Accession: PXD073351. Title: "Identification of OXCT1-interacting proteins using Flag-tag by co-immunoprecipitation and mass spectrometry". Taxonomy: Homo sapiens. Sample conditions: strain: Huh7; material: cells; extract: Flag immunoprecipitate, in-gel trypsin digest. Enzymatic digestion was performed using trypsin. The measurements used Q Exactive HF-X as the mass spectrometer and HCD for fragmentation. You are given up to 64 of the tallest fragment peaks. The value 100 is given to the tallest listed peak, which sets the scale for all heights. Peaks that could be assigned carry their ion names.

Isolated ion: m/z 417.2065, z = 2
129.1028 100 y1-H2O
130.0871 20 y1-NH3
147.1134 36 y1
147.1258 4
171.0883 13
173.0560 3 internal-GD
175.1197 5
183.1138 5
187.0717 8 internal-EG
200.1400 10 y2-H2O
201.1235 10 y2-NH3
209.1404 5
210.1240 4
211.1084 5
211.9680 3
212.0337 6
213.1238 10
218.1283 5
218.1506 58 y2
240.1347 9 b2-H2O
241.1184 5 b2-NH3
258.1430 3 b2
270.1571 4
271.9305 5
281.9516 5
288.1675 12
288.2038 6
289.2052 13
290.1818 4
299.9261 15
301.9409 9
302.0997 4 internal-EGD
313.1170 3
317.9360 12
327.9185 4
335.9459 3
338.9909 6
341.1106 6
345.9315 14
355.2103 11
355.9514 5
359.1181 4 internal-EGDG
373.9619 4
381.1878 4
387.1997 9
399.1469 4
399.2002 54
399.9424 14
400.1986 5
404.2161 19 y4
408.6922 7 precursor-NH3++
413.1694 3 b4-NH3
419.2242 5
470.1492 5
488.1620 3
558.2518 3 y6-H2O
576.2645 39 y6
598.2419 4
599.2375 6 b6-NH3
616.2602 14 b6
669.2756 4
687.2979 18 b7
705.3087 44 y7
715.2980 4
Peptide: KEGDGEAK (high, 99%)
PTMs: none | Calculated monoisotopic mass: 832.3927 Da | Precursor mass error: +6.9 ppm | Source protein: Succinyl-CoA:3-ketoacid coenzyme A transferase 1, mitochondrial (OXCT1, P55809) | Protein positions: 286-293 | Measured neutral mass: 832.398 Da